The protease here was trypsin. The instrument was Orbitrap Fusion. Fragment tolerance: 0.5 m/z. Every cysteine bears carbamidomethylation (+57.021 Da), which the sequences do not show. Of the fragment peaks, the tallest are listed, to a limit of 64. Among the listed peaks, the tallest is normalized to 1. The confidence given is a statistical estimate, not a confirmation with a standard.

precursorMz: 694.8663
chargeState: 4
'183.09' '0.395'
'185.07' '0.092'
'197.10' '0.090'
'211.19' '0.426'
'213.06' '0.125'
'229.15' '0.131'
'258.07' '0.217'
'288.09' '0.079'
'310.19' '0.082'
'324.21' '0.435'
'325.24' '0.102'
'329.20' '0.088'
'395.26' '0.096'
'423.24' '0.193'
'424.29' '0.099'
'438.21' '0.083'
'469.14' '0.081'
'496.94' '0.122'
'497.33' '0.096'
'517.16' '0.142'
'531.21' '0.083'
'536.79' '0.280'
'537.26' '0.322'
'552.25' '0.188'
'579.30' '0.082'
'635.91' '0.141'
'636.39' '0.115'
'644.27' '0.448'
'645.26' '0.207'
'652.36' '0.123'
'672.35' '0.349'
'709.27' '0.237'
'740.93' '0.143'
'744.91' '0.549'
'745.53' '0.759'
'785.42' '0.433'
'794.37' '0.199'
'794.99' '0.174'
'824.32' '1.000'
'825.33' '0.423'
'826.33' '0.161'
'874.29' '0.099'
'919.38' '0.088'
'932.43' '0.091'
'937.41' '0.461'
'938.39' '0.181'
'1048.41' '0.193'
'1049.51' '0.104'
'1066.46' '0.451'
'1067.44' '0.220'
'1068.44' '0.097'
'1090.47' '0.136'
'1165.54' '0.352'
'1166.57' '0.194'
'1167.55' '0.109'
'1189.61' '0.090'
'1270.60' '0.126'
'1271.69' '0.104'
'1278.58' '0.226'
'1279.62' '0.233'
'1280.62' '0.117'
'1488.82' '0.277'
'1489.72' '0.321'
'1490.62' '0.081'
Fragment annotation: no ion series assigned
Peptide: unassigned
Measured neutral mass: 2775.436 Da